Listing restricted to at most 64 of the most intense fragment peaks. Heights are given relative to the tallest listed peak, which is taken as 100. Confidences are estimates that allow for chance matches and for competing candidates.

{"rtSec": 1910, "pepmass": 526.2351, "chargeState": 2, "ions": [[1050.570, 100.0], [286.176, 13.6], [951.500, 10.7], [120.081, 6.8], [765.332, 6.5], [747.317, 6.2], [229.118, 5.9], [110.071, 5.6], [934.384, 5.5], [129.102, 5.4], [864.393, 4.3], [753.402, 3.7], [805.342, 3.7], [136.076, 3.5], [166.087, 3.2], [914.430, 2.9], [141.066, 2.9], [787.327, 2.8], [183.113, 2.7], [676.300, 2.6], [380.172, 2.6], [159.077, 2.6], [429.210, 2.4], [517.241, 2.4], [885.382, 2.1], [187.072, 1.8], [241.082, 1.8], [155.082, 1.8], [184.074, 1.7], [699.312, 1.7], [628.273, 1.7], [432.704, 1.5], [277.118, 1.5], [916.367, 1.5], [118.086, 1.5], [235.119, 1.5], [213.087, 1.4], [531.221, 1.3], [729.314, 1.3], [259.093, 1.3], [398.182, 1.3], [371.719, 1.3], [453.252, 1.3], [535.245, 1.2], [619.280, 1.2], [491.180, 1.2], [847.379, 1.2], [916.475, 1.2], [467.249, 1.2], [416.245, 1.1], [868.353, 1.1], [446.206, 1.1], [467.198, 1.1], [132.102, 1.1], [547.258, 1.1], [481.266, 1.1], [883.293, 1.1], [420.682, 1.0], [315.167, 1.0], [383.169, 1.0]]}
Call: GEKMTEEEV
ID confidence: 90%
Mods: none | Chemical formula: C42H70N10O19S | Calculated monoisotopic mass: 1050.4539 Da | Intensity explained: 12% | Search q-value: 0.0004
Labelled peaks: 118.086 -> y1 | 159.077 -> a2 | 187.072 -> b2 | 229.118 -> y2-H2O | 315.167 -> b3 | 446.206 -> b4 | 547.258 -> b5 | 676.300 -> b6 | 787.327 -> b7-H2O | 805.342 -> b7 | 916.367 -> b8-H2O | 934.384 -> b8

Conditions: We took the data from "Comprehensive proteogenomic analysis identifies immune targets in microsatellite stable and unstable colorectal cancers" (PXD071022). Taxonomy: Homo sapiens. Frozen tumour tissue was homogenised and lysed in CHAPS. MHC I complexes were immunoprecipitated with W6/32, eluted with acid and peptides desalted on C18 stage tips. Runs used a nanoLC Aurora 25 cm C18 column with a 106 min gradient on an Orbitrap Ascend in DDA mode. Recorded for this sample: material: primary tumor tissue (large intestine); clinical group: colorectal adenocarcinoma; extract: HLA class I peptides (W6/32 immunoprecipitation). No digest: the peptides were measured without adding a protease. Recorded on Orbitrap Ascend.